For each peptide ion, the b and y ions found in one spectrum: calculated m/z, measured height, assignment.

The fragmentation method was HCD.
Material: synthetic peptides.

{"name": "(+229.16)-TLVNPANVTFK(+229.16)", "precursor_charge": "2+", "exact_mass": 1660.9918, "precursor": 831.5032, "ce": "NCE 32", "peaks": [[331.22, 40, "b1"], [376.28, 33, "y1"], [444.30, 64, "b2"], [503.30, 3, "y7 2+"], [523.34, 26, "y2"], [543.37, 77, "b3"], [560.32, 2, "y8 2+"], [624.39, 43, "y3"], [657.41, 99, "b4"], [723.46, 18, "y4"], [754.47, 5, "b5"], [825.50, 13, "b6"], [837.50, 21, "y5"], [908.54, 10, "y6"], [939.55, 19, "b7"], [1005.59, 100, "y7"], [1038.61, 20, "b8"], [1119.64, 61, "y8"], [1139.66, 11, "b9"], [1218.70, 23, "y9"], [1286.73, 6, "b10"], [1331.79, 14, "y10"]]}

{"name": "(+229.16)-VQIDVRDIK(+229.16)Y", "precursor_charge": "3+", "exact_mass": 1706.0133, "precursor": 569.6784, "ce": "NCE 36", "peaks": [[329.24, 5, "b1"], [457.30, 7, "b2"], [511.81, 100, "y6 2+"], [528.31, 2, "b7 2+"], [539.34, 5, "y2"], [652.42, 4, "y3"], [685.41, 51, "b4"], [689.90, 2, "y9 2+"], [767.45, 8, "y4"]]}

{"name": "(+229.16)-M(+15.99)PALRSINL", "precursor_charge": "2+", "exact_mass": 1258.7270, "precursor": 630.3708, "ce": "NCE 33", "peaks": [[246.14, 17, "y2"], [377.21, 56, "b1"], [407.74, 6, "b5 2+"], [507.80, 11, "b7 2+"], [545.30, 6, "b3"], [564.82, 22, "b8 2+"], [602.36, 6, "y5"], [658.38, 6, "b4"], [883.54, 100, "y8"]]}

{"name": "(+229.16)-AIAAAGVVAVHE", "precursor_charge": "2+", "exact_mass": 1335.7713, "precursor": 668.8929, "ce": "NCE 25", "peaks": [[285.12, 100, "y2"], [301.21, 4, "b1"], [384.19, 17, "y3"], [414.29, 4, "b2"], [455.22, 11, "y4"], [485.33, 3, "b3"], [554.29, 5, "y5"], [556.37, 4, "b4"], [595.37, 68, "b11 2+"], [627.40, 5, "b5"], [684.42, 6, "b6"], [710.38, 2, "y7"], [783.49, 15, "b7"], [882.56, 11, "b8"], [923.49, 3, "y10"], [953.60, 21, "b9"], [1036.58, 1, "y11"], [1052.67, 35, "b10"]]}

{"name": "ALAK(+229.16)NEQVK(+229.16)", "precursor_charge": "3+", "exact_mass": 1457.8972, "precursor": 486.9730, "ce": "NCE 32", "peaks": [[185.13, 30, "b2"], [256.17, 4, "b3"], [376.28, 100, "y1"], [428.76, 11, "b6 2+"], [475.34, 92, "y2"], [602.38, 30, "y6 2+"], [603.40, 48, "y3"], [613.42, 12, "b4"], [637.90, 42, "y7 2+"], [732.45, 16, "y4"], [846.49, 11, "y5"]]}

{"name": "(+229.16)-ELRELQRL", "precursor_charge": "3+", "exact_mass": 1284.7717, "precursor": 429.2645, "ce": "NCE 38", "peaks": [[132.10, 13, "y1"], [288.20, 10, "y2"], [314.70, 28, "b3 2+"], [359.21, 97, "b1"], [379.22, 35, "b4 2+"], [407.75, 100, "y6 2+"], [416.26, 53, "y3"], [435.77, 29, "b5 2+"], [464.29, 47, "y7 2+"], [472.30, 29, "b2"], [499.80, 43, "b6 2+"], [529.35, 31, "y4"], [658.39, 21, "y5"]]}

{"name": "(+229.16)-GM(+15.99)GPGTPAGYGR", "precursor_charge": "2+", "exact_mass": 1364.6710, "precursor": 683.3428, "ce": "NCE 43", "peaks": [[175.12, 67, "y1"], [232.14, 22, "y2"], [287.19, 55, "b1"], [361.19, 32, "y7 2+"], [395.20, 10, "y3"], [434.23, 8, "b2"], [452.23, 18, "y4"], [491.25, 18, "b3"], [523.26, 6, "y5"], [620.32, 100, "y6"], [645.32, 8, "b5"], [721.36, 7, "y7"], [746.37, 14, "b6"], [778.38, 7, "y8"], [875.44, 28, "y9"], [914.46, 5, "b8"], [932.46, 48, "y10"], [971.48, 6, "b9"]]}

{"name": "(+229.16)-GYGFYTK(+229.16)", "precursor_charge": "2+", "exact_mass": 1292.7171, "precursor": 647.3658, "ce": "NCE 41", "peaks": [[287.19, 83, "b1"], [376.28, 100, "y1"], [450.26, 47, "b2"], [477.32, 89, "y2"], [507.28, 66, "b3"], [640.39, 65, "y3"], [654.34, 99, "b4"], [787.46, 21, "y4"], [817.41, 59, "b5"], [844.48, 42, "y5"], [918.46, 19, "b6"], [1007.54, 20, "y6"]]}

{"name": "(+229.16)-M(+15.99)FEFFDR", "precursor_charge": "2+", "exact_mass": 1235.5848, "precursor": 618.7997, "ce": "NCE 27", "peaks": [[175.12, 100, "y1"], [290.15, 2, "y2"], [377.21, 8, "b1"], [437.21, 2, "y3"], [524.27, 2, "b2"], [584.28, 26, "y4"], [653.32, 18, "b3"], [800.39, 8, "b4"], [860.39, 6, "y6"], [947.45, 6, "b5"], [1062.48, 23, "b6"]]}

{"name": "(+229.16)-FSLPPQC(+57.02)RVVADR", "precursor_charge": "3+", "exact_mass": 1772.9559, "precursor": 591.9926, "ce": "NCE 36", "peaks": [[175.12, 100, "y1"], [290.15, 3, "y2"], [358.21, 4, "y6 2+"], [361.18, 6, "y3"], [377.24, 13, "b1"], [438.23, 4, "y7 2+"], [460.25, 7, "y4"], [464.27, 31, "b2"], [550.79, 2, "y9 2+"], [577.35, 91, "b3"], [599.31, 25, "y10 2+"], [608.33, 8, "b8 2+"], [655.85, 6, "y11 2+"], [657.86, 4, "b9 2+"], [674.41, 3, "b4"], [699.37, 23, "y12 2+"], [707.40, 8, "b10 2+"], [742.92, 6, "b11 2+"], [800.43, 73, "b12 2+"], [899.52, 5, "b6"], [1059.55, 3, "b7"], [1197.62, 3, "y10"]]}

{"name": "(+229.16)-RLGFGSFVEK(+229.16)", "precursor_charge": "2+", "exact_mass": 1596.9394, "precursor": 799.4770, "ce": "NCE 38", "peaks": [[376.28, 100, "y1"], [386.27, 49, "b1"], [424.25, 2, "b6 2+"], [497.79, 3, "b7 2+"], [499.36, 7, "b2"], [505.32, 34, "y2"], [547.32, 2, "b8 2+"], [556.38, 5, "b3"], [604.39, 18, "y3"], [611.84, 8, "b9 2+"], [703.45, 4, "b4"], [751.46, 9, "y4"], [760.47, 7, "b5"], [838.49, 8, "y5"], [847.50, 5, "b6"], [895.51, 17, "y6"], [994.57, 6, "b7"], [1042.58, 4, "y7"], [1093.64, 3, "b8"], [1099.60, 14, "y8"], [1212.68, 21, "y9"], [1222.68, 27, "b9"]]}

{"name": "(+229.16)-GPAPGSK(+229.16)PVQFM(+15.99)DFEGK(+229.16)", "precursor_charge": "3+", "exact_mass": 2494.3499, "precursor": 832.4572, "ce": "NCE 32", "peaks": [[287.19, 48, "b1"], [376.28, 24, "y1"], [384.24, 7, "b2"], [433.30, 74, "y2"], [455.28, 63, "b3"], [527.33, 100, "b7 2+"], [562.34, 28, "y3"], [575.85, 9, "b8 2+"], [609.36, 7, "b5"], [625.39, 61, "b9 2+"], [689.42, 93, "b10 2+"], [696.39, 11, "b6"], [709.41, 87, "y4"], [721.86, 7, "y10 2+"], [762.95, 48, "b11 2+"], [824.44, 39, "y5"], [836.47, 13, "b12 2+"], [893.98, 35, "b13 2+"], [900.49, 4, "y11 2+"], [944.01, 2, "y12 2+"], [967.52, 7, "b14 2+"], [971.47, 9, "y6"], [1021.05, 24, "y14 2+"], [1032.04, 13, "b15 2+"], [1053.65, 15, "b7"], [1056.56, 4, "y15 2+"], [1060.55, 4, "b16 2+"], [1105.09, 9, "y16 2+"], [1118.54, 9, "y7"], [1246.60, 7, "y8"], [1249.77, 4, "b9"], [1442.72, 11, "y10"]]}

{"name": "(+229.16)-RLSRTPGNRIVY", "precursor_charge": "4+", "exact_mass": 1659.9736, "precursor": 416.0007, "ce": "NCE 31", "peaks": [[182.08, 100, "y1"], [193.64, 20, "b1 2+"], [248.17, 16, "b4 3+"], [281.15, 12, "y2"], [281.85, 12, "b5 3+"], [333.21, 8, "b7 3+"], [371.22, 28, "b8 3+"], [371.75, 8, "b4 2+"], [409.73, 8, "y7 2+"], [423.26, 52, "b9 3+"], [460.95, 12, "b10 3+"], [493.97, 16, "b11 3+"], [499.31, 8, "b7 2+"], [538.30, 4, "y9 2+"], [550.33, 8, "y4"], [556.33, 28, "b8 2+"], [581.82, 16, "y10 2+"], [638.36, 28, "y11 2+"], [664.38, 16, "y5"], [721.40, 16, "y6"], [818.45, 56, "y7"], [919.50, 4, "y8"]]}

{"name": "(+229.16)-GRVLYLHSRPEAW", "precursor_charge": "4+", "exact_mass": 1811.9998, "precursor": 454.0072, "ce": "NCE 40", "peaks": [[205.10, 31, "y1"], [222.15, 19, "b2 2+"], [271.68, 8, "b3 2+"], [287.19, 12, "b1"], [328.23, 24, "b4 2+"], [356.89, 6, "b7 3+"], [409.76, 48, "b5 2+"], [437.93, 16, "b9 3+"], [466.30, 45, "b6 2+"], [470.28, 17, "b10 3+"], [513.30, 100, "b11 3+"], [534.83, 17, "b7 2+"], [578.35, 14, "b8 2+"], [745.36, 20, "y6"], [818.51, 12, "b5"], [882.42, 7, "y7"], [931.59, 7, "b6"]]}